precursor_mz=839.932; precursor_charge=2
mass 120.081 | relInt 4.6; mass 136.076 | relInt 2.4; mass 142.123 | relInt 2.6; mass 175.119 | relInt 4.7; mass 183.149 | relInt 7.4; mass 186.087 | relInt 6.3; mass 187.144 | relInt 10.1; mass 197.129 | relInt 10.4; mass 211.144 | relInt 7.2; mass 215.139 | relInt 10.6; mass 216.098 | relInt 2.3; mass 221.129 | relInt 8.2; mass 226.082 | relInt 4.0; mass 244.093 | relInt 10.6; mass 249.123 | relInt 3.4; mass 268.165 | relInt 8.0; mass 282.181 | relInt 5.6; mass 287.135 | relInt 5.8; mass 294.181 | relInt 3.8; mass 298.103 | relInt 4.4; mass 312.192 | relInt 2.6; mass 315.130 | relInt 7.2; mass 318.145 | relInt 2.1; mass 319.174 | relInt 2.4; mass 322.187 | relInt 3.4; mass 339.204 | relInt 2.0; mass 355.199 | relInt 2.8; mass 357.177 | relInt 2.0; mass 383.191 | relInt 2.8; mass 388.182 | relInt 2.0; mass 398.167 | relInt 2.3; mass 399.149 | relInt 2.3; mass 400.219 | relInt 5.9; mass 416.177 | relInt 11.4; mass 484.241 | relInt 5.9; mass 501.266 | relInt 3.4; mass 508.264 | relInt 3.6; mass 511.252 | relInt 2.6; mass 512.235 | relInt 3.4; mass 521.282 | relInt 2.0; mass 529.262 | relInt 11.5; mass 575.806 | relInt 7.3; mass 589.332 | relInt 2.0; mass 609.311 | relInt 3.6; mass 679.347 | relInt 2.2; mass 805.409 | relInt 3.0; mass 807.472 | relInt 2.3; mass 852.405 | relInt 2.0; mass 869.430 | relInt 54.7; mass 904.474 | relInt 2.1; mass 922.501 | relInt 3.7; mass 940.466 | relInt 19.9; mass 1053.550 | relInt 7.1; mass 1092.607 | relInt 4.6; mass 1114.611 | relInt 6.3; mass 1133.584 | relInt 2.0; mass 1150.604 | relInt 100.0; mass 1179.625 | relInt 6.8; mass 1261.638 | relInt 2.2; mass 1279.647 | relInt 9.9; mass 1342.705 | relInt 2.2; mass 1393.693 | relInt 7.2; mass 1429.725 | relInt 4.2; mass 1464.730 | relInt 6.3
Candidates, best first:
1. ITANEPLAPYTWFR [0.99]
Modifications: none | Formula: C80H115N19O21 | Monoisotopic mass: 1677.8515 Da | Intensity explained: 81% | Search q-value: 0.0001 | Order not shown by the fragments: I1-T2, P9-Y10
Annotated peaks: y9 at 1150.604; y6 at 869.430; y7 at 940.466; b5 at 529.262; int. TANE at 416.177; int. NE at 244.093; b2 at 215.139; b2-H2O at 197.129; a2 at 187.144; y10 at 1279.647; b3-H2O at 268.165; int. PL-CO at 183.149; y9^2 at 575.806; int. ANE at 315.130; int. PL at 211.144; y11 at 1393.693; y8 at 1053.550; y12 at 1464.730; int. AN at 186.087; b4 at 400.219; int. TAN at 287.135; int. PLA at 282.181; y1 at 175.119; imm F at 120.081; int. NE-H2O at 226.082; y4 at 609.311; y3 at 508.264; a5 at 501.266; b5-NH3 at 512.235; y2 at 322.187; b4-NH3 at 383.191; b5-H2O at 511.252; imm Y at 136.076; int. NE-CO at 216.098; y10-H2O at 1261.638; y9-NH3 at 1133.584; y6-NH3 at 852.405

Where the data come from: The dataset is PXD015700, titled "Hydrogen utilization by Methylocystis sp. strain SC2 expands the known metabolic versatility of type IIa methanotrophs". The sample was prepared from Methylocystis hydrogenophila. The study tests whether the type IIa methanotroph Methylocystis sp. strain SC2 can use hydrogen together with methane to raise biomass and protein yield. Cultures were grown at different CH4/O2 ratios with or without added H2, and their proteomes were compared by label-free proteomics. Sample details: strain: SC2; material: cells. The protease used was trypsin. Recorded on Q Exactive.